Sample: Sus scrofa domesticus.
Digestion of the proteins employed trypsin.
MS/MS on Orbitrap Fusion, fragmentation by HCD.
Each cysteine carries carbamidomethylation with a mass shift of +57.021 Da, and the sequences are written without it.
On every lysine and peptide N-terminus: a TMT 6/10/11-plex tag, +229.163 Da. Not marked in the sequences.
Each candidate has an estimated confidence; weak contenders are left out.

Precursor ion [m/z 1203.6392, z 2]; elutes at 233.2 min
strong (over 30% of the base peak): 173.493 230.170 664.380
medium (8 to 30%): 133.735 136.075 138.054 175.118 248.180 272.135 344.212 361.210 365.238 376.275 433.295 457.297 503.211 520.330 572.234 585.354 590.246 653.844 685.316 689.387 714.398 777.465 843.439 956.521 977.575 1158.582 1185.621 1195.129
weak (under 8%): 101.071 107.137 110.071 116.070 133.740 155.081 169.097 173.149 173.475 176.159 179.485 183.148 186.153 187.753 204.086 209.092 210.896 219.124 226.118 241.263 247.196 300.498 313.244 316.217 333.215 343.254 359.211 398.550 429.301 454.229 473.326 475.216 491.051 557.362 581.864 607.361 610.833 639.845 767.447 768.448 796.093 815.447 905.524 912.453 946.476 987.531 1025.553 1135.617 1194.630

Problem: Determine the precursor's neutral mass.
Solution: 2405.264 Da [(m/z − 1.00728) × 2].

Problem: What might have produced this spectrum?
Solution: NLQEEISDLTEQLGSSGK
Probability correct: 99%
Other candidates: none

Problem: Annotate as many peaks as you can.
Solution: tag ion = 230.170 | y5 = 664.380 | b5 = 843.439 | b1 = 344.212 | b2 = 457.297 | b4 = 714.398 | y1 = 376.275 | y6 = 777.465 | b3 = 585.354 | precursor-NH3^2 = 1195.129 | b8 = 1158.582 | y2 = 433.295 | b6 = 956.521 | y3 = 520.330 | a1 = 316.217 | y4 = 607.361 | a2 = 429.301 | a5 = 815.447 | y9 = 1135.617 | y7 = 905.524 | a3 = 557.362 | precursor-H2O^2 = 1194.630 | b7-H2O = 1025.553 | imm. Q = 101.071

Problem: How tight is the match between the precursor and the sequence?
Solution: A theoretical m/z of 1203.6418 puts the error at -2.2 ppm.

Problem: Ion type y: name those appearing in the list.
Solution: y1, y2, y3, y4, y5, y6, y7 and y9.

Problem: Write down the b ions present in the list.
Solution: b1, b2, b3, b4, b5, b6 and b8.

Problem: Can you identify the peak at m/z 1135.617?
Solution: That peak, m/z 1135.617, is y9: the last 9 residues (TEQLGSSGK), charge 1+.